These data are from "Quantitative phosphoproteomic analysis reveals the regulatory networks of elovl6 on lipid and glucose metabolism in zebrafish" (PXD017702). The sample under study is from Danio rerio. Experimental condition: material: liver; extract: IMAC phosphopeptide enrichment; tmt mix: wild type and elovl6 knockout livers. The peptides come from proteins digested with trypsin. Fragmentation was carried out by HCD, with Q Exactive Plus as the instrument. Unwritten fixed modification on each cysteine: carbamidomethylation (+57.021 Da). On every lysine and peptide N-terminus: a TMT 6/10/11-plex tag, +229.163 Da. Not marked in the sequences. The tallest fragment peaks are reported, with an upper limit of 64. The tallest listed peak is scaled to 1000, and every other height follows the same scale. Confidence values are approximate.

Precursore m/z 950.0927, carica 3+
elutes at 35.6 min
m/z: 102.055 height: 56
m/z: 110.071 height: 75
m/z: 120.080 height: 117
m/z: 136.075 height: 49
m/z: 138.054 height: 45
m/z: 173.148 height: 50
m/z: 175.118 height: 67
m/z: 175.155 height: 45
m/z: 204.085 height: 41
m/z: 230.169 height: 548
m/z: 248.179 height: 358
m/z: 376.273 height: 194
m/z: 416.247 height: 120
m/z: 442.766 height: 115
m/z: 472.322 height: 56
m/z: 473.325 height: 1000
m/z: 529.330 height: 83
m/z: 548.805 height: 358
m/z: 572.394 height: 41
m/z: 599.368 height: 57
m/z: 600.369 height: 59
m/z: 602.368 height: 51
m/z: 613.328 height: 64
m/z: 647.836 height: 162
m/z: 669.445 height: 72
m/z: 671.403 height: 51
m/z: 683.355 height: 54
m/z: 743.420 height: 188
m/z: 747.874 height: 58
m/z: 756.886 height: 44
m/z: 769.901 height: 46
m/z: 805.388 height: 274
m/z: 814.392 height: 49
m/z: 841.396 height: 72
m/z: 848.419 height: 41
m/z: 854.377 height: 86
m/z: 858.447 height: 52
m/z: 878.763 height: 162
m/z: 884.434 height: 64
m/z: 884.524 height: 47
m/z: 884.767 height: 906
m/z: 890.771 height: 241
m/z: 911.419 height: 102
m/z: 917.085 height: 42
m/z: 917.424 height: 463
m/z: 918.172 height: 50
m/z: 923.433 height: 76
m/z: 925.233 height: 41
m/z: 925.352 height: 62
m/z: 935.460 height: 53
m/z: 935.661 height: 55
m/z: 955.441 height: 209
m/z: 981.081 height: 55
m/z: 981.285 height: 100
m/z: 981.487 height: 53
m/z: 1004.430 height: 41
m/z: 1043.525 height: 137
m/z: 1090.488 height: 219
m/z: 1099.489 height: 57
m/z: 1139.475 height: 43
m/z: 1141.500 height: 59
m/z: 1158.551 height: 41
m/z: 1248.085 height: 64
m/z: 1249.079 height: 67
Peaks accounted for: [(102.06, "immonium E"), (230.17, "whole tag"), (376.27, "y1"), (416.25, "b1"), (442.77, "b6 2+"), (473.33, "y2"), (529.33, "b2"), (548.81, "b8 2+"), (599.37, "y4-H3PO4"), (600.37, "b3"), (613.33, "b9 2+"), (647.84, "b10-H3PO4 2+"), (671.40, "b4"), (683.36, "b11-H3PO4 2+"), (743.42, "y6-H3PO4"), (747.87, "b12-H3PO4 2+"), (805.39, "b13-H3PO4 2+"), (841.40, "y6"), (854.38, "b13 2+"), (858.45, "y7-H3PO4"), (884.52, "b6"), (917.42, "parent-H3PO4 3+"), (955.44, "b16-H3PO4 2+"), (1004.43, "b16 2+"), (1043.53, "y9-H3PO4"), (1139.48, "b20-H3PO4 2+"), (1141.50, "y9"), (1158.55, "y10-H3PO4")]
Ranking:
#1 WLAAGRPDES[Phospho]AEDGQDGSGS[Phospho]PK (0.95)
PTMs: phosphorylation on S10 and phosphorylation on S20 | Formula: C108[13C]8H182N30[15N]2O47P2 | From protein: Alpha-adducin (add1, A0A8M9PQG8) | Residues: 446-467 | Precursor neutral mass: 2847.256 Da